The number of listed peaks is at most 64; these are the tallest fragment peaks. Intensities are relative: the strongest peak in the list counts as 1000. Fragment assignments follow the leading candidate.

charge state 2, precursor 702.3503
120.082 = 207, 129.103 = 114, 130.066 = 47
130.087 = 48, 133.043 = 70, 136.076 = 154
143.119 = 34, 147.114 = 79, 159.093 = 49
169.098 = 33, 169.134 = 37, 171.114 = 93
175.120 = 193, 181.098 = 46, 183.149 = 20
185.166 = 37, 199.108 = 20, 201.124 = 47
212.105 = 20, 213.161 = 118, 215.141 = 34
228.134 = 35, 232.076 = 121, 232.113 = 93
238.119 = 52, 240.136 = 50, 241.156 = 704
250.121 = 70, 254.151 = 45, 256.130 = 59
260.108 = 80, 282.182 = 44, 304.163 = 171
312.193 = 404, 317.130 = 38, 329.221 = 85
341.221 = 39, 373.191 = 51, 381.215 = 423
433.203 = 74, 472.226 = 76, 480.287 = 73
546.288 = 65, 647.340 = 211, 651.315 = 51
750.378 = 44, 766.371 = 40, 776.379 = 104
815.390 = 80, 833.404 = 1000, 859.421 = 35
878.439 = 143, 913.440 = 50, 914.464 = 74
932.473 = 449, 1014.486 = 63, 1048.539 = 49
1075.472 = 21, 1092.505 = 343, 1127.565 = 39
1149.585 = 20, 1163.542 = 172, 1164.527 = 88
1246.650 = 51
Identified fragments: 175.120 (y1+) | 304.163 (y2+) | 433.203 (y3+) | 546.288 (y4+) | 647.340 (y5+) | 776.379 (y6+) | 833.404 (y7+) | 932.473 (y8+) | 1092.505 (y9+) | 1163.542 (y10+) | 241.156 (b2+) | 312.193 (b3+) | 472.226 (b4+) | 815.390 (y7-H2O+) | 914.464 (y8-H2O+) | 1075.472 (y9-NH3+) | 213.161 (a2+) | 215.141 (internal TL) | 232.076 (internal AC(+57.02)) | 232.113 (internal C(+57.02)V-CO) | 260.108 (internal C(+57.02)V) | 317.130 (internal C(+57.02)VG) | 133.043 (imm C(cam))
ID: (+27.99)-VIAC(+57.02)VGETLEER
Probability correct: 90%
Modified residues: formylation on the N-terminus and carbamidomethylation on C4
Monoisotopic mass: 1402.6762 Da
Matched intensity: 63%
Bonds covered: 10 of 11
Source protein: Triosephosphate isomerase, cytosolic (CTIMC, P48491)
Position in protein: 124-135
Measured neutral mass: 1402.686 Da
Order not fixed by the main ion series: V1-I2

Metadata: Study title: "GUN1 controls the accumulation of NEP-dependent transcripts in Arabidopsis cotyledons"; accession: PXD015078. The sample material stems from Arabidopsis thaliana. Sample conditions: strain: Col-0; genotype: wild type; material: seedlings (cotyledons); treatment: lincomycin; time: 6 days after sowing; extract: soluble protein fraction. The proteins had been digested by trypsin. Data were collected on Q Exactive.